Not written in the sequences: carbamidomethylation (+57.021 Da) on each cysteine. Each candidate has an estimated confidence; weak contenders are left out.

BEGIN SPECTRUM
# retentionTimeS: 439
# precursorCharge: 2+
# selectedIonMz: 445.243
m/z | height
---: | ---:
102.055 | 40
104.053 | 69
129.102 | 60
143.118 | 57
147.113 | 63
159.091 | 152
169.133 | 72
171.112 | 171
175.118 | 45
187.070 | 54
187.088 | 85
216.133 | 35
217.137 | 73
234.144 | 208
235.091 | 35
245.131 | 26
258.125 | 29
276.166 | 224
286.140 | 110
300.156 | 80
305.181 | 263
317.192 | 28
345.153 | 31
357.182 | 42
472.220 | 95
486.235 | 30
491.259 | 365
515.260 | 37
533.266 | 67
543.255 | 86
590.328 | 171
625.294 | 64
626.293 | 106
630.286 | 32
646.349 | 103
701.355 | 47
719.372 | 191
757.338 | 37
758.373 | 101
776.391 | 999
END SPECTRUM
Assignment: IGEVWASK
Probability: 99%
Elemental formula: C41H64N10O12 | Explained intensity: 71% | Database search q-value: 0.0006 | Neutral mass: 888.471 Da
Peaks accounted for:
776.39  y7+
491.26  y4+
305.18  y3+
234.14  y2+
719.37  y6+
590.33  y5+
171.11  b2+
159.09  imm. W
286.14  internal GEV
472.22  internal GEVW
300.16  b3+
147.11  y1+
129.10  y1-H2O+
143.12  a2+
187.07  internal GE
701.36  y6-H2O+
102.06  imm. E
216.13  y2-H2O+
345.15  internal WAS
486.24  internal EVWA
258.13  internal WA

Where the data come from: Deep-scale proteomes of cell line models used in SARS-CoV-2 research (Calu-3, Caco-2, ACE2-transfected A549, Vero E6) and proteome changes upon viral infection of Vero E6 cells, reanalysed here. Digestion protease: trypsin. Which instrument? Orbitrap Fusion Lumos.